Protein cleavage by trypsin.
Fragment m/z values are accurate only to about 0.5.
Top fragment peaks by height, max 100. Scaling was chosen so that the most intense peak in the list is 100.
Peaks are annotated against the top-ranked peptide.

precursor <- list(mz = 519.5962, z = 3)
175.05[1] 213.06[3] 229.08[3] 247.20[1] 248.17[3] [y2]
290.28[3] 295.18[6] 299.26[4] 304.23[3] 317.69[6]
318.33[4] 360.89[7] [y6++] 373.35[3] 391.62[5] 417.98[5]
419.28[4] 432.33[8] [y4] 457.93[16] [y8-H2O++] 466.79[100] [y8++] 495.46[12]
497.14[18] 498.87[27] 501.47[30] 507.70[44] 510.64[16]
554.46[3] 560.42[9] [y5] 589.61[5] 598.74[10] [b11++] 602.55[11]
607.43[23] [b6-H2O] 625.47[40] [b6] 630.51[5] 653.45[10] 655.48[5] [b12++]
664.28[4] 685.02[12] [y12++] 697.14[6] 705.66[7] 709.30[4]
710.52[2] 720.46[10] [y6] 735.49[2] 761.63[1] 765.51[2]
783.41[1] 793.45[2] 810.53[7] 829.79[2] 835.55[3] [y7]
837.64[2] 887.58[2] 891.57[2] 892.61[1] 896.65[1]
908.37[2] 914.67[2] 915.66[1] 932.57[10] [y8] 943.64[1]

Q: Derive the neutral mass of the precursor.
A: 1555.767 Da, i.e. (m/z − 1.00728) × 3.

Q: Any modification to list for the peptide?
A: Yes. Mods: carbamidomethylation on C9.

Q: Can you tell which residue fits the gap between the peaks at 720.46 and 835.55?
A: Gap: 115.09 | Match: aspartate (D) | Residue mass: 115.03

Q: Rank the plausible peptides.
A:
  STLHSVPDC[+57.0215]QAITK (prob. 99%)